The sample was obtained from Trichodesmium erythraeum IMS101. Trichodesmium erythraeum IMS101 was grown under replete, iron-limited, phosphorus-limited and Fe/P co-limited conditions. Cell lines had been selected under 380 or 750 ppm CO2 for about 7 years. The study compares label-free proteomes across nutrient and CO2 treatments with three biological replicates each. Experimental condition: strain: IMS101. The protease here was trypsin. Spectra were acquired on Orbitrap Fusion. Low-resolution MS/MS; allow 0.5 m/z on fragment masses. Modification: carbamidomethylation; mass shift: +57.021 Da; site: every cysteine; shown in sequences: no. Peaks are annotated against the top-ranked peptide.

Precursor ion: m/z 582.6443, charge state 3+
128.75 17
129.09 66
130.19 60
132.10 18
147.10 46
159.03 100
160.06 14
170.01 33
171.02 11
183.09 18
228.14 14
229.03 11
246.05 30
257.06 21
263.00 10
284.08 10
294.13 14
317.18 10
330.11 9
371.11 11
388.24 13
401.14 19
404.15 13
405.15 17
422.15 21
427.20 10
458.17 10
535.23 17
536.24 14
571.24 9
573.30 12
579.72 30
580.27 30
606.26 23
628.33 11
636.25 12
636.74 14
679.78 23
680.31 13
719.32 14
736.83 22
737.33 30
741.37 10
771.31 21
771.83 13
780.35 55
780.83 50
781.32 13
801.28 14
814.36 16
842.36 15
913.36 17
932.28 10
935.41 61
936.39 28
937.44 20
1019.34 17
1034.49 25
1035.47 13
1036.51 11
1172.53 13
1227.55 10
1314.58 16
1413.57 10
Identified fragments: y1 +K at 147.10, y3 +AV at 317.18, y8 at 814.36, y11^2 +STR at 579.72, y12^2 +L at 636.74, y14^2 +NS at 737.33, y15^2 +S at 780.35, b8 at 932.28, y1-18 at 129.09, y2-18 at 228.14, y2 or a2 at 246.05, b3-17 or y4-17 at 371.11, y4 or b3 at 388.24, b12^2 or y13^2 at 679.78, W immonium at 159.03
Candidate peptides:
  WSNSLSTRPSLEAAVK - 99%
PTMs: none; Elemental formula: C76H124N22O25; Theoretical neutral mass: 1744.9108 Da; Error: +0.2 ppm; Bonds covered: 7 of 15; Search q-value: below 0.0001; From protein: FIST C-domain domain-containing protein (Tery_3390, Q10Z33); Measured neutral mass: 1744.911 Da